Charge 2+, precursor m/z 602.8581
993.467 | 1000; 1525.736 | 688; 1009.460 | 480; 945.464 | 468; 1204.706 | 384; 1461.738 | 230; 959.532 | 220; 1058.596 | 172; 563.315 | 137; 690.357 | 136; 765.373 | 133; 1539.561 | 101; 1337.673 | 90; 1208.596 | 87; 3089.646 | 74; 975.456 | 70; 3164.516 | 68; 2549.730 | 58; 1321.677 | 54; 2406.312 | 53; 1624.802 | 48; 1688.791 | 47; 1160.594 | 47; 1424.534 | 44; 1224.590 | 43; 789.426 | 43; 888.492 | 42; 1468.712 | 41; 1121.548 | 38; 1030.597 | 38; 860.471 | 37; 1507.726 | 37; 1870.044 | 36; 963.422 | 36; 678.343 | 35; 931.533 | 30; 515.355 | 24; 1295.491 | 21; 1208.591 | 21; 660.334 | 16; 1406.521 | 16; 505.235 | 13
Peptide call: LRGTFDVVAVK 90%
Theoretical neutral mass: 1203.6976 Da
Share of listed intensity explained: 20%
Cleavages seen: 5 of 10
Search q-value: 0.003
From protein: Chaperonin GroEL (groEL, Q18CT5)
Position in protein: 265-275
Peak annotations:
- y5, 515.355
- b6, 690.357
- b7, 789.426
- b8, 888.492
- a9, 931.533
- b9, 959.532
- a10, 1030.597
- b10, 1058.596
- p, 1204.706

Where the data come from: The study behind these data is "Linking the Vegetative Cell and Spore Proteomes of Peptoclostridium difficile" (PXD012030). The specimen is from Clostridioides difficile 630. Bead-beating lysis, reduction/alkylation, Lys-C/trypsin digestion, C18 desalting, ZIC-HILIC fractionation into 10 fractions; nanoLC C18 (120 min gradient) on Apex Ultra 7 T FT-ICR, data-dependent MS/MS; 15N metabolic labelling of vegetative cells. Experimental condition: strain: 630; method: 15N metabolic labelling; ZIC-HILIC fractionation; nanoLC FT-ICR MS/MS. Enzyme used for proteolysis: trypsin.